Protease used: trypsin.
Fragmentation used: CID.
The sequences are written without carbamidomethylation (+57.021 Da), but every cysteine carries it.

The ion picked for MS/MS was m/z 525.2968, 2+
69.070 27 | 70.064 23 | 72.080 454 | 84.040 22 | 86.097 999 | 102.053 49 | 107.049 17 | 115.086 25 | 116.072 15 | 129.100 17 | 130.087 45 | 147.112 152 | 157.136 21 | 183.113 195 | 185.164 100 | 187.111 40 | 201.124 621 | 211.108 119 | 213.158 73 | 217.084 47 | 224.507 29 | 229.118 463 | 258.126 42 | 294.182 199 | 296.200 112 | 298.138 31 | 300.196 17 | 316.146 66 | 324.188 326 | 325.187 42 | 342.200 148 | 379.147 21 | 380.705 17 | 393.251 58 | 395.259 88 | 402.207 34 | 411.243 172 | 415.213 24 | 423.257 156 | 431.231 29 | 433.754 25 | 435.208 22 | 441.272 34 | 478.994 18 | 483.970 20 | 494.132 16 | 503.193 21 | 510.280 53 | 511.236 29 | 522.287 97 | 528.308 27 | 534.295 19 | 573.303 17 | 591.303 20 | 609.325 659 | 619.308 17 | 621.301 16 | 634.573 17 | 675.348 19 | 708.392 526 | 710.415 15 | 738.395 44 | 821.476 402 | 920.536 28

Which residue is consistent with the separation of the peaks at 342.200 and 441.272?
The spacing of 99.072 matches valine (V), whose residue mass is 99.068.

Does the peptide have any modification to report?
No, nothing to report.

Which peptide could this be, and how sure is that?
1. EVIVSEVFK (very strong, 99%)

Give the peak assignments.
86.097 immonium L/I, 609.325 y5, 201.124 a2, 708.392 y6, 229.118 b2, 72.080 immonium V, 821.476 y7, 324.188 b3-H2O, 294.182 y2, 411.243 y7++, 423.257 b4-H2O, 147.112 y1, 342.200 b3, 211.108 b2-H2O, 185.164 int. VI-CO, 522.287 y4, 213.158 int. VI, 393.251 y3, 217.084 int. SE, 130.087 y1-NH3, 738.395 b7-H2O, 441.272 b4, 920.536 y8, 528.308 b5, 591.303 y5-H2O

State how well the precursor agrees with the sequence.
Calculation gives m/z 525.2975, hence an error of -1.3 ppm.

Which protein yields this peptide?
ABC transporter substrate-binding protein (dppA, I3R0P6), residues 372 to 380.

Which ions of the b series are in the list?
b2, b3, b4 and b5.

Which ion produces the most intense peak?
m/z 86.097 is labelled immonium L/I, which refers to the immonium ion of leucine or isoleucine.